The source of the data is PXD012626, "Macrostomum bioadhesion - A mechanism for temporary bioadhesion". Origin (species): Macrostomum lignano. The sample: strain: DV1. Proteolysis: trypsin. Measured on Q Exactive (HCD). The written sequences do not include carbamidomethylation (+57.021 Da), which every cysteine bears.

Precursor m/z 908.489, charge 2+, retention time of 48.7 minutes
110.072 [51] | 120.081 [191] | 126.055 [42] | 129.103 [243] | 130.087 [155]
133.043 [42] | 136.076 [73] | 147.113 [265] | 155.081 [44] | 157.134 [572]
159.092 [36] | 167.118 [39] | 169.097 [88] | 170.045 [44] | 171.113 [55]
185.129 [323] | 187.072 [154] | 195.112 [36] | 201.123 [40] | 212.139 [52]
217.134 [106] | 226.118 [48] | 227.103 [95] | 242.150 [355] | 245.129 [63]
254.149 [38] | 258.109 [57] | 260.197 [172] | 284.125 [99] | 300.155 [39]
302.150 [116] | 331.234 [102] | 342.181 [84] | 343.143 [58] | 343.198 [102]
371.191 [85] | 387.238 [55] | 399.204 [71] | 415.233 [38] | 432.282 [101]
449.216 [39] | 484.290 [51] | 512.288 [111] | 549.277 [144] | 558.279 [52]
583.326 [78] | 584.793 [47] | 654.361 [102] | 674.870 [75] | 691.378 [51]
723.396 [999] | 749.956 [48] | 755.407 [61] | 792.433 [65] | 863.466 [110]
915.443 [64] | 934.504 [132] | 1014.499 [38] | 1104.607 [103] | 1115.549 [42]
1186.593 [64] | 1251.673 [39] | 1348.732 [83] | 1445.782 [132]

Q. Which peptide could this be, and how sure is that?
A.
- AIGEPPFGLAATCVTAIK: near certain

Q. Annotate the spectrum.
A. 120.08 -> immonium F, 129.10 -> y1-18, 130.09 -> y1-17, 133.04 -> immonium C(cam), 147.11 -> y1, 157.13 -> a2, 167.12 -> b2-18, 171.11 -> internal-IG, 185.13 -> b2, 187.07 -> internal-GE, 195.11 -> internal-PP, 201.12 -> internal-VT, 217.13 -> internal-PF-28, 227.10 -> internal-EP, 242.15 -> b3, 245.13 -> internal-PF, 260.20 -> y2, 284.13 -> internal-GEP, 300.16 -> internal-IGE, 302.15 -> internal-PFG, 331.23 -> y3, 342.18 -> internal-PPF, 343.20 -> a4, 371.19 -> b4, 399.20 -> internal-PPFG, 415.23 -> internal-PFGL, 432.28 -> y4, 512.29 -> internal-PPFGL, 583.33 -> internal-PPFGLA, 674.87 -> y13^2, 691.38 -> y6, 723.40 -> y14^2, 792.43 -> y7, 863.47 -> y8, 934.50 -> y9, 1104.61 -> y11, 1251.67 -> y12, 1348.73 -> y13, 1445.78 -> y14